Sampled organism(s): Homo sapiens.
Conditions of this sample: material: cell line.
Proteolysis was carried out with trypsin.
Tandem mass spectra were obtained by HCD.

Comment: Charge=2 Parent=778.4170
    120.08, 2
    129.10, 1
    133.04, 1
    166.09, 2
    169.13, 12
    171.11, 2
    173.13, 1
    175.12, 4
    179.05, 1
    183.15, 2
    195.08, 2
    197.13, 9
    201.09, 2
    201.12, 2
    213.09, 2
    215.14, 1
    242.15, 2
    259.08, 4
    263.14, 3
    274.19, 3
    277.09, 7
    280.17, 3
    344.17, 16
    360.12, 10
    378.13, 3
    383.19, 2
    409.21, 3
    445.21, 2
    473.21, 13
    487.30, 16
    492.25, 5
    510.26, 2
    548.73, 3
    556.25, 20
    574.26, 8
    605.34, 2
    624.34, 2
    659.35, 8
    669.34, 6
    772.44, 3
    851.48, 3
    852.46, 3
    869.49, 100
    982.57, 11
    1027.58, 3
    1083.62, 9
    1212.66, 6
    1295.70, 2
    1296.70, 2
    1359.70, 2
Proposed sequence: PVM[+15.9949]ETIPLGDLQAR, 0.99
Formula: C67H114N18O22S; Monoisotopic mass: 1554.8076 Da; Explained intensity: 89%; Bond coverage: 9 of 13; Organism: Homo sapiens; Neutral mass: 1554.819 Da; Residues the ladder does not order: P1-V2, G9-D10, L11-A13
Peaks accounted for: a2 169.13; internal LG 171.11; y1 175.12; b2 197.13; internal TI 215.14; internal LQ 242.15; internal M[+15.9949]E-H2O 259.08; internal M[+15.9949]E 277.09; b3-CH4SO 280.17; b3 344.17; internal M[+15.9949]ET-H2O 360.12; internal M[+15.9949]ET 378.13; internal PLGD 383.19; b4-CH4SO 409.21; a4 445.21; b4 473.21; y4 487.30; b5-CH4SO 510.26; b5-H2O 556.25; b5 574.26; internal PLGDLQ 624.34; y6 659.35; b6-H2O 669.34; y7 772.44; y8-H2O 851.48; y8-NH3 852.46; y8 869.49; y9 982.57; y10 1083.62; y11 1212.66; y12-CH4SO 1295.70; y12-CH4SO+i 1296.70; y12 1359.70